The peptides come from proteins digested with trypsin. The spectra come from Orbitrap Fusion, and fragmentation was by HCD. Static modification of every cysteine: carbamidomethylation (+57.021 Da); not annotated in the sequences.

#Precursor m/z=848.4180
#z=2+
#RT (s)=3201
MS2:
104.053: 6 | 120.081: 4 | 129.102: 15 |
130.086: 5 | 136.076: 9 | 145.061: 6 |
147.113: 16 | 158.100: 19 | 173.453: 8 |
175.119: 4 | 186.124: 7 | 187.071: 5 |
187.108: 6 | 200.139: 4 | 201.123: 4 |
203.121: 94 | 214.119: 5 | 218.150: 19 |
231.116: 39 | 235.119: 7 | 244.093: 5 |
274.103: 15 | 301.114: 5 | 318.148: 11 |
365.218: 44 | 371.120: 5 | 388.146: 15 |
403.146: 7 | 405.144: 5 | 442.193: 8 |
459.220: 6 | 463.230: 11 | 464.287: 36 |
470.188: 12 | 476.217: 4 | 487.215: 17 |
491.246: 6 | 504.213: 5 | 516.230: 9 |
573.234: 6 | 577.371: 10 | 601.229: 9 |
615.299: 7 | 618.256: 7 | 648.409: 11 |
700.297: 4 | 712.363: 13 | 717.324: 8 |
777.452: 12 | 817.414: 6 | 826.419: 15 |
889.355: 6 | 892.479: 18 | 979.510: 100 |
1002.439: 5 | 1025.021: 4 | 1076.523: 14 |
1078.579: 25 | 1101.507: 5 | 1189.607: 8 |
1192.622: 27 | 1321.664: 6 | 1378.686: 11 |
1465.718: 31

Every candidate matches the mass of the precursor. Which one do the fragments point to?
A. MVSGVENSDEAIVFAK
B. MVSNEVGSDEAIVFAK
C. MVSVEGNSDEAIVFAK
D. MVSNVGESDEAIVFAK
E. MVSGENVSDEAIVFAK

Answer: E
The number of matched b and y ions is 15 for A, 14 for B, 14 for C, 14 for D and 19 for E.

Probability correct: 99%
Peaks accounted for: 104.05 is Imm-M, 120.08 is Imm-F, 129.10 is y1-H2O, 130.09 is y1-NH3, 145.06 is internal-SG, 147.11 is y1, 186.12 is internal-NV-CO, 187.07 is internal-GE, 187.11 is internal-VS, 200.14 is y2-H2O, 201.12 is y2-NH3, 203.12 is a2, 214.12 is internal-NV, 218.15 is y2, 231.12 is b2, 244.09 is internal-EN, 274.10 is internal-SGE, 301.11 is internal-GEN, 318.15 is b3, 365.22 is y3, 388.15 is internal-SGEN, 403.15 is internal-SDEA, 464.29 is y4, 476.22 is a5, 504.21 is b5, 577.37 is y5, 601.23 is b6-NH3, 618.26 is b6, 648.41 is y6, 700.30 is b7-NH3, 717.32 is b7, 777.45 is y7, 892.48 is y8, 979.51 is y9, 1078.58 is y10, 1192.62 is y11, 1321.66 is y12, 1378.69 is y13, 1465.72 is y14